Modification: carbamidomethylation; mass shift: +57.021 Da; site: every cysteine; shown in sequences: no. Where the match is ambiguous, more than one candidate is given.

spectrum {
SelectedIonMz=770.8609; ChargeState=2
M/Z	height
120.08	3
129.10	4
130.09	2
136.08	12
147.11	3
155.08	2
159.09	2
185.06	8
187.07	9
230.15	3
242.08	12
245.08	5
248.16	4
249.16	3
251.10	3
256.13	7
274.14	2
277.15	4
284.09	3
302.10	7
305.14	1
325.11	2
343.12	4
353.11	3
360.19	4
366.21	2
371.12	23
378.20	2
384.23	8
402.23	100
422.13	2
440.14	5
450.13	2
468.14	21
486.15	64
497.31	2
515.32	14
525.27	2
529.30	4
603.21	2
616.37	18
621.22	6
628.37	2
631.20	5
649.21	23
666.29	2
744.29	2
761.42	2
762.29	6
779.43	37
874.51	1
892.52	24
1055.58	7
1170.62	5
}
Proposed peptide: SN[-17.0265]GEDYLYTLPGTK (fair)
Matched peaks: 402.23 (y4) | 486.15 (b5) | 779.43 (y7) | 892.52 (y8) | 371.12 (b4) | 649.21 (b6) | 468.14 (b5-H2O) | 616.37 (y6) | 515.32 (y5) | 242.08 (b3) | 136.08 (immonium Y) | 187.07 (internal-GE) | 384.23 (y4-H2O) | 185.06 (b2) | 302.10 (internal-GED) | 1055.58 (y9) | 256.13 (internal-PGT) | 621.22 (a6) | 245.08 (internal-ED) | 631.20 (b6-H2O) | 343.12 (a4) | 248.16 (y2) | 360.19 (internal-LYT-H2O) | 129.10 (y1-H2O) | 277.15 (internal-YL) | 284.09 (internal-N[-17.0265]GE) | 147.11 (y1) | 230.15 (y2-H2O) | 353.11 (b4-H2O) | 249.16 (internal-YL-CO) | 378.20 (internal-LYT) | 497.31 (y5-H2O) | 761.42 (y7-H2O) | 130.09 (y1-NH3) | 744.29 (b7-H2O) | 155.08 (internal-PG) | 874.51 (y8-H2O)

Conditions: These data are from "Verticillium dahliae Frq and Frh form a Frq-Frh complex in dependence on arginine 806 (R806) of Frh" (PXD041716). Taxonomy: Verticillium dahliae JR2. Sample details: strain: JR2; material: mycelium; medium: simulated xylem medium; time: 2 days; extract: GFP pull-down eluate. The peptides come from proteins digested with trypsin. MS instrument: Q Exactive HF. These are deconvoluted peaks, so an ion of higher charge, the precursor included, can appear at its 1+ m/z.